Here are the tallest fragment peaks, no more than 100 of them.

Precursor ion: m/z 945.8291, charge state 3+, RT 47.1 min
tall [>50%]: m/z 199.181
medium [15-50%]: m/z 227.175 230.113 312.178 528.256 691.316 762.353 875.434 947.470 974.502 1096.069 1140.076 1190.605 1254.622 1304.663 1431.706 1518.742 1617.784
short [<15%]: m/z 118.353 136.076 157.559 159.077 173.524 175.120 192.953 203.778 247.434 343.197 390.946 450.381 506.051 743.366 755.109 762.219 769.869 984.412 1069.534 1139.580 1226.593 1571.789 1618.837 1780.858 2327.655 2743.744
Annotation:
175.12  y1
312.18  y2
528.26  y4
691.32  y5
762.35  y6
875.43  y7
974.50  y8
1431.71  y13
1518.74  y14
1617.78  y15
1780.86  y16
947.47  y17^2
1096.07  y20^2
1139.58  y21^2
1304.66  y25^2
227.18  b2
199.18  a2
159.08  int. TG
230.11  int. TQ
343.20  int. ITGA
136.08  Y immonium
1140.08  y21^2 M+1
Possible sequences: {"LITGATSPTVLYVSGGNTQVIAYSEHR isolated at M+1": "90%"}
PTMs: none; Monoisotopic mass: 2833.4610 Da; Matched intensity: 72%; Bonds covered: 15 of 26; From protein: tRNA N6-adenosine threonylcarbamoyltransferase (OSGEP, Q9NPF4); Protein positions: 119-145; Measured neutral mass: 2834.465 Da (M+1 peak); Stretches of unproven order: T3-T6, P8-V10, G15-Q19, S24-E25

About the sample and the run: The biological material was derived from Homo sapiens. Digest: trypsin. Acquired with HCD fragmentation.